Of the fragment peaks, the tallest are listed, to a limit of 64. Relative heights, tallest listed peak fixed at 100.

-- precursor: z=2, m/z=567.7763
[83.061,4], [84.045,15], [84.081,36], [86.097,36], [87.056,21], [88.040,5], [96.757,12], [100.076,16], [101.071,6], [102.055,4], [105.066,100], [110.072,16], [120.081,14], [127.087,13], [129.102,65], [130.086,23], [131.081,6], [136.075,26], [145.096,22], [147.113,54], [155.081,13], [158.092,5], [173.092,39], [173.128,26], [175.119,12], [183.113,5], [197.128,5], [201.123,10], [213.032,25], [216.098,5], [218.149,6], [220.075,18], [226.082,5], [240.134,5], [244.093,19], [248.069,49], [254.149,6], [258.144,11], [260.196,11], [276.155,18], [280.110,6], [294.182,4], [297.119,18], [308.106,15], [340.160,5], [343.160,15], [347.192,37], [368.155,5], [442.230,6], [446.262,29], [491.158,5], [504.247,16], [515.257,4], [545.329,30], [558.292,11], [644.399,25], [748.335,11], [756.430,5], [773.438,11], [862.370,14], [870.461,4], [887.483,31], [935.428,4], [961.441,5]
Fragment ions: 84.05 (immonium E-H2O) | 84.08 (immonium K-NH3) | 87.06 (immonium N) | 102.06 (immonium E) | 129.10 (y1-H2O) | 130.09 (y1-NH3) | 147.11 (y1) | 220.08 (a2) | 248.07 (b2) | 258.14 (y2-H2O) | 276.16 (y2) | 343.16 (int. NEV) | 347.19 (y3) | 442.23 (int. NEVV) | 446.26 (y4) | 491.16 (b4) | 515.26 (y9-H2O 2+) | 545.33 (y5) | 644.40 (y6) | 773.44 (y7) | 870.46 (y8-NH3) | 887.48 (y8)
Peptide: SC[+57.0215]NEVVVAEK [confident]
Molecular formula: C46H79N13O18S | Matched intensity: 46% | Cleavages seen: 8 of 9 | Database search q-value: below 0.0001 | Precursor neutral mass: 1133.538 Da

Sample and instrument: Sample: Trichoplax sp. H2. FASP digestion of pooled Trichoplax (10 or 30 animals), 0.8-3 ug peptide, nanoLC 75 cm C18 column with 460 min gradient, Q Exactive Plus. The proteins underwent trypsin digestion. Ions fragmented via HCD.